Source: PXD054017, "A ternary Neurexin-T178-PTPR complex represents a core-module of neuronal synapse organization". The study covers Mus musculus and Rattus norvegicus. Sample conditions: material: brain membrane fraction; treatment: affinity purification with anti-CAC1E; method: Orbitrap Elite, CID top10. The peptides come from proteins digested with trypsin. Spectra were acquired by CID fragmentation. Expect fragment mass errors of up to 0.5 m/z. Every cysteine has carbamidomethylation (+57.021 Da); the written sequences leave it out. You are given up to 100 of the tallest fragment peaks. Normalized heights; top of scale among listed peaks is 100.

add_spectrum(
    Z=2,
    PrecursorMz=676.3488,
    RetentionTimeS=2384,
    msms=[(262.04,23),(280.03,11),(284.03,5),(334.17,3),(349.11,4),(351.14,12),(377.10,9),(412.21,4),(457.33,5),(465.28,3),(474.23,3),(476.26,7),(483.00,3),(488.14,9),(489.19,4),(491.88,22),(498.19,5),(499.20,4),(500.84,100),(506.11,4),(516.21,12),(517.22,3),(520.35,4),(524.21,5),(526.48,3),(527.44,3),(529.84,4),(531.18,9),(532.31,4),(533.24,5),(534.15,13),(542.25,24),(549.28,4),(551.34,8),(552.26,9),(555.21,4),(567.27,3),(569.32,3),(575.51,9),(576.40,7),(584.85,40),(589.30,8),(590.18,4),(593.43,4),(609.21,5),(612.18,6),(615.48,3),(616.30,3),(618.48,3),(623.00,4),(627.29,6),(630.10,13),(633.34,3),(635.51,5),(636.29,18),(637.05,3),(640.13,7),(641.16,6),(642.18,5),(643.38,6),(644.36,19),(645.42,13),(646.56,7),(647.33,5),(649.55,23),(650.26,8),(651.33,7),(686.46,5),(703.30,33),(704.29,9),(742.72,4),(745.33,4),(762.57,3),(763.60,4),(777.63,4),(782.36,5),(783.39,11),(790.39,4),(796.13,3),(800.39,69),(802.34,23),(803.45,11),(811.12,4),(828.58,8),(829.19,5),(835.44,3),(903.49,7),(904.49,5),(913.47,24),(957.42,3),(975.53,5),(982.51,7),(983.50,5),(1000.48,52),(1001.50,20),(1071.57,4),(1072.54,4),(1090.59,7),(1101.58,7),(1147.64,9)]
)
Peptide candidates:
- YSTSLQPVVDSR (90%)
- YSTSLPQVVDSR (10%)
These differ by one swap of neighbours.
PTMs: none | Elemental formula: C58H94N16O21 | Theoretical neutral mass: 1350.6779 Da | Intensity explained: 42% | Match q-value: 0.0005 | Order not shown by the fragments: Y1-S2, Q6-P7, S11-R12
Ion assignments, taking the likeliest candidate:
| m/z | ion |
|---|---|
| 262.04 | y2 |
| 377.10 | y3 |
| 476.26 | y4 |
| 575.51 | y5 |
| 800.39 | y7 |
| 913.47 | y8 |
| 1000.48 | y9 |
| 500.84 | y9++ |
| 1101.58 | y10 |
| 552.26 | b5 |
| 975.53 | b9 |
| 1090.59 | b10 |
| 782.36 | y7-H2O |
| 783.39 | y7-NH3 |
| 982.51 | y9-H2O |
| 491.88 | y9-H2O++ |
| 334.17 | b3-H2O |
| 534.15 | b5-H2O |
| 957.42 | b9-H2O |
| 1072.54 | b10-H2O |
| 524.21 | a5 |
| 1001.50 | y9 isotope |